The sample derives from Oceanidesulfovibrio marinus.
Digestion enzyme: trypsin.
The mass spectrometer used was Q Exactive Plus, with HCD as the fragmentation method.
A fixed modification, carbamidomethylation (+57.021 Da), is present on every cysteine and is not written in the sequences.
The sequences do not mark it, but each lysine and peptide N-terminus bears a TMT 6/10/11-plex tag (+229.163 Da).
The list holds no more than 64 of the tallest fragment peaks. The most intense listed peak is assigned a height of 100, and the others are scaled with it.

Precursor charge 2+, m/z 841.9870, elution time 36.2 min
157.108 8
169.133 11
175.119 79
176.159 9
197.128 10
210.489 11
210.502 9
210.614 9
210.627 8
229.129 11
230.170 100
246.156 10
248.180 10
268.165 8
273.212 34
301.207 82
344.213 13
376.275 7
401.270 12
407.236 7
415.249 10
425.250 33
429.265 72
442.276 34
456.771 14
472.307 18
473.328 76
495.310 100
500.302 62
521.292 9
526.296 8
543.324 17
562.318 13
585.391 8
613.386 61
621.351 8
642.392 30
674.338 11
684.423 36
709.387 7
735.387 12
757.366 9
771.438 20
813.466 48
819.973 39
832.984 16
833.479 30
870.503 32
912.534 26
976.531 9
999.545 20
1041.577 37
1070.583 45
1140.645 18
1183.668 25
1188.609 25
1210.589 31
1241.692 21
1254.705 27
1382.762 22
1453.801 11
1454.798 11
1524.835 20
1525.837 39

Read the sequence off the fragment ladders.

Precursor m/z 841.9870 at 2+ works out to 1681.959 Da neutral mass.

y-ion series, C-terminus onward, starting at 19.018 (water plus a proton):
y1 175.119: +156.101 = R
y2 246.156: +71.037 = A
y4 442.276: +196.120 = a gap that fits P + V (order open)
y5 543.324: +101.048 = T
y6 642.392: +99.068 = V
y7 771.438: +129.046 = E
y8 870.503: +99.065 = V
y9 999.545: +129.042 = E
y10 1070.583: +71.038 = A
y11 1183.668: +113.085 = L/I
y12 1254.705: +71.037 = A
y13 1382.762: +128.057 = Q
Spacing between the final y ion and MH+: 300.20 = A with the terminal +229.16

b-ion ladder, read starting at the N-terminus, from a single proton (1.007):
b1 301.207: +300.200 = A with the terminal +229.16
b2 429.265: +128.058 = Q
b3 500.302: +71.037 = A
b4 613.386: +113.084 = L/I
b5 684.423: +71.037 = A
b6 813.466: +129.043 = E
b7 912.534: +99.068 = V
b8 1041.577: +129.043 = E
b9 1140.645: +99.068 = V
b10 1241.692: +101.047 = T

Sequence with mass gaps: AQALAEVEVT[196.120 Da]AR. Each L may be isoleucine.

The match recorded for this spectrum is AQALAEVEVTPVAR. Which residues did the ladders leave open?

The gap of 196.120 is PV, calculated 196.121.
Calculated mass 1681.957 Da; observed 1681.959 Da.

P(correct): 99%
Assigned peaks: whole tag 230.170, b1 301.207, y1 175.119, b2 429.265, b3 500.302, b4 613.386, b6 813.466, y10 1070.583, b8 1041.577, b5 684.423, a1 273.212, y4 442.276, y4-17 425.250, y8 870.503, y6 642.392, precursor-17(2+) 833.479, y12 1254.705, b7 912.534, y11 1183.668, y13 1382.762, b10 1241.692, y9 999.545, y7 771.438, a3 472.307, b9 1140.645, y5 543.324, precursor-18(2+) 832.984, a2 401.270, y2-17 229.129, internal PV-28 169.133, internal PV 197.128, y2 246.156, a4 585.391, internal PVA 268.165, y1-18 157.108, y5-17 526.296